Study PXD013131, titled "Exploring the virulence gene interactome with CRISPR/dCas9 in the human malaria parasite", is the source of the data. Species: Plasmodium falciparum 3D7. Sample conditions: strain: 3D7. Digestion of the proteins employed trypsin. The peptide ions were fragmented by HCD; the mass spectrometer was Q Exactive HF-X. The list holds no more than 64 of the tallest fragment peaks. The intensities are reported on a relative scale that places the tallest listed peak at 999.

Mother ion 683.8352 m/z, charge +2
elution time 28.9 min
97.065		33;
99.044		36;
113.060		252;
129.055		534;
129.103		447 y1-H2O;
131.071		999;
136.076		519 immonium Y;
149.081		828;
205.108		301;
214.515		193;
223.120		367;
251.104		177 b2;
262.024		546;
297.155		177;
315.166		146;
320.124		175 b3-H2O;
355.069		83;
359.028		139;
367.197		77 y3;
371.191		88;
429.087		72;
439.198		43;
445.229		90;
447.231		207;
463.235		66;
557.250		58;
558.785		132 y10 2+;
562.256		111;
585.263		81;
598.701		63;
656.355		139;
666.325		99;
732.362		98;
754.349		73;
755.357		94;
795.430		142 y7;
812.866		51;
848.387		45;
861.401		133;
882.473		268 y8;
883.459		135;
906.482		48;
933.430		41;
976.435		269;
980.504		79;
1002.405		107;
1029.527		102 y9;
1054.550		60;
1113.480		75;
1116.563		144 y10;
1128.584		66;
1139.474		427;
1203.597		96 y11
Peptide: YSSFSSVNKYGK [high]
Modifications: none; Chemical formula: C62H91N15O20; Calculated monoisotopic mass: 1365.6565 Da; Mass error: -0.5 ppm; Share of listed intensity explained: 23%; Backbone bonds with an ion: 6 of 11; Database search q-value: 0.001; Neutral mass: 1365.656 Da